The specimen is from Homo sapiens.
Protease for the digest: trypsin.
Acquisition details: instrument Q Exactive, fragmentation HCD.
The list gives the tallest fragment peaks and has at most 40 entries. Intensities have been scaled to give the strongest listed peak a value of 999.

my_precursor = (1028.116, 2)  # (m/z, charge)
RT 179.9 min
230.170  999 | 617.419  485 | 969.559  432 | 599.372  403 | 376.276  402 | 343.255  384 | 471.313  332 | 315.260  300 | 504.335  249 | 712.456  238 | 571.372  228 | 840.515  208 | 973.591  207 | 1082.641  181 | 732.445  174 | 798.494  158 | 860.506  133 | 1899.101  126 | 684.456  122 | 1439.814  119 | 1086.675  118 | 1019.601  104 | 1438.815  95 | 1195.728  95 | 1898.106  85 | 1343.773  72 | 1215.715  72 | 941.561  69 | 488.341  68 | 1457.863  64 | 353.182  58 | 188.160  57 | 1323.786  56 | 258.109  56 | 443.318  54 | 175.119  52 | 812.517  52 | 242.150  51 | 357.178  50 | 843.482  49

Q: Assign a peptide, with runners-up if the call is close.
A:
1) (tmt)-IQQLQEILQDLQK(tmt) [very strong]

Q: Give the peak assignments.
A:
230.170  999 [whole tag] | 617.419  485 [y3] | 969.559  432 [b6] | 599.372  403 [b3] | 376.276  402 [y1] | 343.255  384 [b1] | 471.313  332 [b2] | 315.260  300 [a1] | 504.335  249 [y2] | 712.456  238 [b4] | 571.372  228 [a3] | 840.515  208 [b5] | 973.591  207 [y6] | 1082.641  181 [b7] | 732.445  174 [y4] | 798.494  158 [?] | 860.506  133 [y5] | 1899.101  126 [?] | 684.456  122 [?] | 1439.814  119 [b10 13C] | 1086.675  118 [y7] | 1019.601  104 [precursor-NH3++] | 1438.815  95 [b10] | 1195.728  95 [b8] | 1898.106  85 [?] | 1343.773  72 [y9] | 1215.715  72 [y8] | 941.561  69 [a6] | 488.341  68 [?] | 1457.863  64 [?] | 353.182  58 [?] | 188.160  57 [?] | 1323.786  56 [b9] | 258.109  56 [QE internal] | 443.318  54 [a2] | 175.119  52 [?] | 812.517  52 [a5] | 242.150  51 [QL internal] | 357.178  50 [LQD internal] | 843.482  49 [y5-NH3]

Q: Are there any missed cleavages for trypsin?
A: Count: 0.